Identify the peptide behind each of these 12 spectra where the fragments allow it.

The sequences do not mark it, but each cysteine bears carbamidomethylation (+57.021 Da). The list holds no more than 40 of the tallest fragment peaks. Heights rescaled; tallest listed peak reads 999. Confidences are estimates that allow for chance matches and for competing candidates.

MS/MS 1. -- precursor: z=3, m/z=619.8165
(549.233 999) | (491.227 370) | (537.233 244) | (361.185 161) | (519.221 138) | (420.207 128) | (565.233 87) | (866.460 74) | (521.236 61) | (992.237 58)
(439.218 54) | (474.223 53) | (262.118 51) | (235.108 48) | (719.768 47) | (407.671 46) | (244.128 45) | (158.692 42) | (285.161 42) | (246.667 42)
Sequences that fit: no confident match

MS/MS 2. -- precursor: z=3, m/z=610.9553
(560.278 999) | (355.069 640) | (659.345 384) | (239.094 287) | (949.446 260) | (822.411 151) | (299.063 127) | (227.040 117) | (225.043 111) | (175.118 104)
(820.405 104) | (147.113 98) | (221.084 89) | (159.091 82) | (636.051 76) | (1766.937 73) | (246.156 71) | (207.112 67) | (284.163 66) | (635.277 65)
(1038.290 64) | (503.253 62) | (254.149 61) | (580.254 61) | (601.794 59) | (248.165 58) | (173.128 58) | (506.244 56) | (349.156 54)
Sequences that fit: no reliable match

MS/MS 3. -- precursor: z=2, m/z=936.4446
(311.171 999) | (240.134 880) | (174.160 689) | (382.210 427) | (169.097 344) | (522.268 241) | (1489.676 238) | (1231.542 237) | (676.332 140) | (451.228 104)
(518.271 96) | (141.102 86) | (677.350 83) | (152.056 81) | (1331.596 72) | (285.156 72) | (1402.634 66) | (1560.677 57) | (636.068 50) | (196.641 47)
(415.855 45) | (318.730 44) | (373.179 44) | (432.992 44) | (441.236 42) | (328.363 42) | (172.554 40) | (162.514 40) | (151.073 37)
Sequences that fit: no reliable match

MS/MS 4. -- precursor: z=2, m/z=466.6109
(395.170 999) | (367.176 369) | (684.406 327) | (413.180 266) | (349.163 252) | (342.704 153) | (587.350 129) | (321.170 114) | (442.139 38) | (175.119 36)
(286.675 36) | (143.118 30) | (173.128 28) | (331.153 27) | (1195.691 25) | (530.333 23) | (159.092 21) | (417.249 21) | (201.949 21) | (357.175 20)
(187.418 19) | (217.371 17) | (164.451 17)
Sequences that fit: no peptide assigned

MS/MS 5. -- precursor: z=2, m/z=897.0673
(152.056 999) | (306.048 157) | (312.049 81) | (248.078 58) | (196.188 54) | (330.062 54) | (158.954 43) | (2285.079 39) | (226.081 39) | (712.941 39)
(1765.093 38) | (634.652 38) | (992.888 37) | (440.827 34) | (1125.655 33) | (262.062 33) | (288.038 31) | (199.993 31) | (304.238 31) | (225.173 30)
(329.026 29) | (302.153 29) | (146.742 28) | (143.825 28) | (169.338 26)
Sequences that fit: unknown

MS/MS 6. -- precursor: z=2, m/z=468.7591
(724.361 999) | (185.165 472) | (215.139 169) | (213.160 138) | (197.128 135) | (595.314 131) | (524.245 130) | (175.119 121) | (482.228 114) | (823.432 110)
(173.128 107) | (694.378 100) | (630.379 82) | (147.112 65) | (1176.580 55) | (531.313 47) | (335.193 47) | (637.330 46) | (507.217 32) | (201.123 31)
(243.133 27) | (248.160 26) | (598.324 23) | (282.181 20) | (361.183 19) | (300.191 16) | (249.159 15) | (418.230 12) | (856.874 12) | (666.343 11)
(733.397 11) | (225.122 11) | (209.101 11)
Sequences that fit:
- IVSIYGER: 95%
Mods: none | Matched intensity: 67% | Bond coverage: 6 of 7 | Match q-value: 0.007 | Protein: Exportin-7 (xpo-7, Q18476)
Fragment ions:
mz,ion
173.128,int. SI-CO
175.119,y1
185.165,a2
201.123,int. SI
213.160,b2
282.181,b3-H2O
300.191,b3
361.183,y3
507.217,y4-NH3
524.245,y4
637.330,y5
724.361,y6
823.432,y7

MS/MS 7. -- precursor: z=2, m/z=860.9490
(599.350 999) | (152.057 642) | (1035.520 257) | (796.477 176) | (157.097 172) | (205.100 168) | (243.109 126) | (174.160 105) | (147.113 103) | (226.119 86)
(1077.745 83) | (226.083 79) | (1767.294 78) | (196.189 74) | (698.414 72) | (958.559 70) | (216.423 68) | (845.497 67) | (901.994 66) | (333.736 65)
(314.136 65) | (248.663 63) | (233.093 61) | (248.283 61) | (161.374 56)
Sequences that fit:
- TMETTAQIFVPQINK: 90%
Mods: none | Matched intensity: 40% | Bond coverage: 6 of 14 | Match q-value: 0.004 | Protein: ATP-dependent RNA helicase A (rha-1, Q22307)
Fragment ions:
mz,ion
147.113,y1
205.100,a2
233.093,b2
599.350,y5
698.414,y6
845.497,y7
958.559,y8

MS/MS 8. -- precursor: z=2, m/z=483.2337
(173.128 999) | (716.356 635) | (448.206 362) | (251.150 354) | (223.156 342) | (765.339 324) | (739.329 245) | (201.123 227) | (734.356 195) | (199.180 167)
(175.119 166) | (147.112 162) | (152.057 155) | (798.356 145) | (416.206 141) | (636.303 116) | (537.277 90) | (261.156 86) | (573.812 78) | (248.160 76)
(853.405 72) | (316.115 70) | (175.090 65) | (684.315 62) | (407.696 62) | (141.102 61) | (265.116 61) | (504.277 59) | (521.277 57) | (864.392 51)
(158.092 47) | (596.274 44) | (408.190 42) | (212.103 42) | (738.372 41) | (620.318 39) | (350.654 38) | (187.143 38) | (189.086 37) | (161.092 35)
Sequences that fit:
- SIEDLCTK: 95%
Mods: only the fixed ones | Matched intensity: 33% | Bond coverage: 6 of 7 | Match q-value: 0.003 | Protein: Developmentally-regulated GTP-binding protein 1 (CELE_T28D6.6, G5EGL2)
Fragment ions:
mz,ion
147.112,y1
173.128,a2
201.123,b2
248.160,y2
408.190,y3
521.277,y4
636.303,y5
765.339,y6

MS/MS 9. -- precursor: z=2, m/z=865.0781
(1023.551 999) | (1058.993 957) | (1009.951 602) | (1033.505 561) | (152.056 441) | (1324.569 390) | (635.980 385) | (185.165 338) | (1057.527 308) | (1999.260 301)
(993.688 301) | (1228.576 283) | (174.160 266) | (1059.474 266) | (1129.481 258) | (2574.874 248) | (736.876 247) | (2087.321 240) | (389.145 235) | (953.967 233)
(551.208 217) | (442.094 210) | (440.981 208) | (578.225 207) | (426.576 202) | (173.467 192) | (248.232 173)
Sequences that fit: none found

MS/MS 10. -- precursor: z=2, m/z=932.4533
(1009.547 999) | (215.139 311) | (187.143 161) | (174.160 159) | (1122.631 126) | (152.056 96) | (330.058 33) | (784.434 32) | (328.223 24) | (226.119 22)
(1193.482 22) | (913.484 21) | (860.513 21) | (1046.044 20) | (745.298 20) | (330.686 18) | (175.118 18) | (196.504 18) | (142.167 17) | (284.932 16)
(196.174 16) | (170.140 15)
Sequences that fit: no peptide assigned

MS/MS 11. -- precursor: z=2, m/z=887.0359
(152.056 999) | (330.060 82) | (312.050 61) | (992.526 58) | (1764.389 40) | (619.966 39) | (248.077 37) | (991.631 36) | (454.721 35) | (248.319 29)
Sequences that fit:
- VIGYHIVRIPVNHKK: 55%
Fragment ions:
mz,ion
991.631,y8

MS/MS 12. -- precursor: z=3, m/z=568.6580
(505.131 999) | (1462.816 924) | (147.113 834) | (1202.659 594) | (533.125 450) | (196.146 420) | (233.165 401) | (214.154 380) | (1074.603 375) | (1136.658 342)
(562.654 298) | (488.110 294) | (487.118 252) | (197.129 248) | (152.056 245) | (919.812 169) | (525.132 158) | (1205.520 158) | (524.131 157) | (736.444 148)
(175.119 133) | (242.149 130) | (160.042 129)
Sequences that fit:
- QIFIQAFRPVQGTAK: 75%
Fragment ions:
mz,ion
147.113,y1
197.129,int. PV
214.154,a2
242.149,b2
562.654,precursor-H2O^3+
1074.603,y10
1202.659,y11
1462.816,y13

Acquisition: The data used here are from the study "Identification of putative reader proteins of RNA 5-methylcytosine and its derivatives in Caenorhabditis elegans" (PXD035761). This sample is of Caenorhabditis elegans origin. Enzyme used for proteolysis: trypsin. The instrument was Q Exactive. Charge deconvolution was applied to those fragments whose charge was readable.